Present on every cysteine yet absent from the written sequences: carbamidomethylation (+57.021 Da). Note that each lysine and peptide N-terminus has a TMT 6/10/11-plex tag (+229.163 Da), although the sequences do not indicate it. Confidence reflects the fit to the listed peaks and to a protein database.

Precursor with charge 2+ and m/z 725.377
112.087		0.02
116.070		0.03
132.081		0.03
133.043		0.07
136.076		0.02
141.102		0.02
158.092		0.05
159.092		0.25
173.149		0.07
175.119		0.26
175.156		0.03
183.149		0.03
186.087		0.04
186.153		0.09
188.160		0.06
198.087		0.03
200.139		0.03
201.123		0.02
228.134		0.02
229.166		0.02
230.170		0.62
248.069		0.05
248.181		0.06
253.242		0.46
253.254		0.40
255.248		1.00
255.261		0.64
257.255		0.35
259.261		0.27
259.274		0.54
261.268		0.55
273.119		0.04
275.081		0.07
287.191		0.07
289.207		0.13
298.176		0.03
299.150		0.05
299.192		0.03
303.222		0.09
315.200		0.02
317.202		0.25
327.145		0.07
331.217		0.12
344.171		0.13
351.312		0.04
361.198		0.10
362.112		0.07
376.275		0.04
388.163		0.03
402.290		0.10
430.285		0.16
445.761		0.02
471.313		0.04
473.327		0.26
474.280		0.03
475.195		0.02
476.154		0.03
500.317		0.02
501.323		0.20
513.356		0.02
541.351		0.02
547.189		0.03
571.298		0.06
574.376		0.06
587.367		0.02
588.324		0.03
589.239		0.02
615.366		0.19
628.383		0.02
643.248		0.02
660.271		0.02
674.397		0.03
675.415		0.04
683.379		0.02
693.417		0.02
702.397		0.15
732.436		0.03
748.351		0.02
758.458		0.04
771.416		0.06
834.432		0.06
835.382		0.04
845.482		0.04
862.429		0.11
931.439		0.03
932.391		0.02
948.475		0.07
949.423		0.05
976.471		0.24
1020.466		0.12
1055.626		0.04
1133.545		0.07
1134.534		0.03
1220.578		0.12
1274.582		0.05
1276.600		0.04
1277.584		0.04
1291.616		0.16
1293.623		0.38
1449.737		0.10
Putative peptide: SIANSCNIWR
Probability: 99%
PTMs: only the fixed ones
Molecular formula: C59[13C]4H101N18[15N]O18S
Theoretical neutral mass: 1448.7397 Da
Explained intensity: 38%
Cleavages seen: 9 of 9
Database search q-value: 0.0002
Protein's organism: Mytilus galloprovincialis
Neutral mass: 1448.739 Da
Order not fixed by the main ion series: none
Interpreted peaks: whole tag at 230.170, y1+ at 175.119, a3+ at 473.327, imm W at 159.092, b1+ at 317.202, b7+ at 976.471, b3+ at 501.323, b4+ at 615.366, b2+ at 430.285, b5+ at 702.397, a1+ at 289.207, y2-NH3+ at 344.171, y8+ at 1020.466, b6+ at 862.429, a2+ at 402.290, parent+ at 1449.737, y2+ at 361.198, imm C(cam) at 133.043, a7+ at 948.475, int NSC at 362.112, y9+ at 1133.545, y4-NH3+ at 571.298, a6+ at 834.432, y1-NH3+ at 158.092, y7+ at 949.423, y6+ at 835.382, int ANS at 273.119, a5+ at 674.397, y3+ at 474.280, y4+ at 588.324, int CNI at 388.163, int NSCN at 476.154, int SCNI at 475.195, a4+ at 587.367, imm R-NH3 at 112.087, y5+ at 748.351

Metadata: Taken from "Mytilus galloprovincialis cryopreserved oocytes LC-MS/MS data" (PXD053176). The sample derives from Mytilus galloprovincialis. Recorded for this sample: material: oocytes; multiplexed conditions: seawater control, DMSO 1.5 M, ethylene glycol 1.5 M, each cryoprotectant with flash freezing or monitored slow freezing; fraction: 7. Protease: trypsin. Mass spectrometer used: LTQ Orbitrap Elite.